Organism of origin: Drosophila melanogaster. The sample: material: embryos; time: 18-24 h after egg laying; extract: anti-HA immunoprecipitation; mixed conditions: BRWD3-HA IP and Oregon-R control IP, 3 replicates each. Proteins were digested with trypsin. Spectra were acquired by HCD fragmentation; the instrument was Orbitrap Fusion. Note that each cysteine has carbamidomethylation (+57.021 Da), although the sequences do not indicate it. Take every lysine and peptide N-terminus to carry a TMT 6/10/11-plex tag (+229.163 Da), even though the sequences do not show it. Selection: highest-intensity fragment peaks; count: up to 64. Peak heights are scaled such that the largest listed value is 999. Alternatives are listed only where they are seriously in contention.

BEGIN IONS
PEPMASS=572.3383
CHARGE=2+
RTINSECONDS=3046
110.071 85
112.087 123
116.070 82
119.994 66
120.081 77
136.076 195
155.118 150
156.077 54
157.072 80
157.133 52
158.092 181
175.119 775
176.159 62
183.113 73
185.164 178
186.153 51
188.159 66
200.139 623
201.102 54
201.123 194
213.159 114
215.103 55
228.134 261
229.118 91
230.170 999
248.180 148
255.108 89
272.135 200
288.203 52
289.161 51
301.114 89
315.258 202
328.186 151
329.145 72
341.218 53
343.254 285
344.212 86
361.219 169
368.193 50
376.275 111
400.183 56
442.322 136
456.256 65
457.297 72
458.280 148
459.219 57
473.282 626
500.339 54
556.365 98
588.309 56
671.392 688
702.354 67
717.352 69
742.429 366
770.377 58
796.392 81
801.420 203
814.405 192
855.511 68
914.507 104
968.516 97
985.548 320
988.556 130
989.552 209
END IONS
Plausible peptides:
1) IVNDALNR, 99%
Mods: only the fixed ones
Molecular formula: C46[13C]4H87N14[15N]O15
Calculated mass: 1142.6611 Da
Precursor mass error: +0.9 ppm
Explained intensity: 51%
Cleavages seen: 7 of 7
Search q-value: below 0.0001
Protein: Survival of motor neuron-related-splicing factor 30 (Tdrd3, Q9VUH8)
Protein's organism: Drosophila melanogaster
Order not shown by the fragments: none
Assigned peaks:
m/z 112.09: immonium R-NH3
m/z 158.09: y1-NH3
m/z 175.12: y1
m/z 230.17: tag ion
m/z 272.14: y2-NH3
m/z 289.16: y2
m/z 301.11: internal NDA
m/z 315.26: a1
m/z 329.15: internal VND
m/z 343.25: b1
m/z 400.18: internal VNDA
m/z 442.32: b2
m/z 456.26: y4-NH3
m/z 473.28: y4
m/z 556.37: b3
m/z 588.31: y5
m/z 671.39: b4
m/z 702.35: y6
m/z 742.43: b5
m/z 801.42: y7
m/z 855.51: b6